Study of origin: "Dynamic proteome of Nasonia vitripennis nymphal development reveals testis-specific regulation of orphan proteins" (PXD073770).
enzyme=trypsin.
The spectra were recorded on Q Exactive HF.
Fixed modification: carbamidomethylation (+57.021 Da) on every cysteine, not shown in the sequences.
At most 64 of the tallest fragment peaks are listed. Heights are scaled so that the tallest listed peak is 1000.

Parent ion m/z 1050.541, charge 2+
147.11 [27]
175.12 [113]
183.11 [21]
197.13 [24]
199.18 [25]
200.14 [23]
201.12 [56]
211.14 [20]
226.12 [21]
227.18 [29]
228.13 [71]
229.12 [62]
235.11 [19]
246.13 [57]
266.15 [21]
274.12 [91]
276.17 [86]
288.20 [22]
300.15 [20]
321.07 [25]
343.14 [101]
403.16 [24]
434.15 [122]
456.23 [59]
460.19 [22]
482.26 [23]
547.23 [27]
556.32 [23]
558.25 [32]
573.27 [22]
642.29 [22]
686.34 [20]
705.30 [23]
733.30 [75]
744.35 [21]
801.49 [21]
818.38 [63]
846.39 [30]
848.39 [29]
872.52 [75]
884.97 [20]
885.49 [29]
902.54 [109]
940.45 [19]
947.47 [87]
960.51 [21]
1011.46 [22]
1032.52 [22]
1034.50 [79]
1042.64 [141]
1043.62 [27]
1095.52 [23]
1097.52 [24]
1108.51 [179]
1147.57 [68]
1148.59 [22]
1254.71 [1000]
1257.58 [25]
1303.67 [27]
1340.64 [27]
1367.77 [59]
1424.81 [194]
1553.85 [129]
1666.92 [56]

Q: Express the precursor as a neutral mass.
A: That works out to 2099.067 Da: (m/z − 1.00728) × 2.

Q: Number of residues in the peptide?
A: 19 amino acid residues.

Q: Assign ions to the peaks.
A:
y1	175.12
int LI-CO	199.18
int LP	211.14
int LI	227.18
a2	246.13
b2	274.12
y2	288.20
int CC	321.07
int CIE	403.16
b3	434.15
int CIEG	460.19
b4	547.23
b6	733.30
y7	801.49
a7	818.38
b7	846.39
y8	872.52
y10	1042.64
y12	1254.71
y13	1367.77
y14	1424.81
y15	1553.85
y16	1666.92

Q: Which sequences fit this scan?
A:
- LCCIEGLPDGIASALELIR (99%)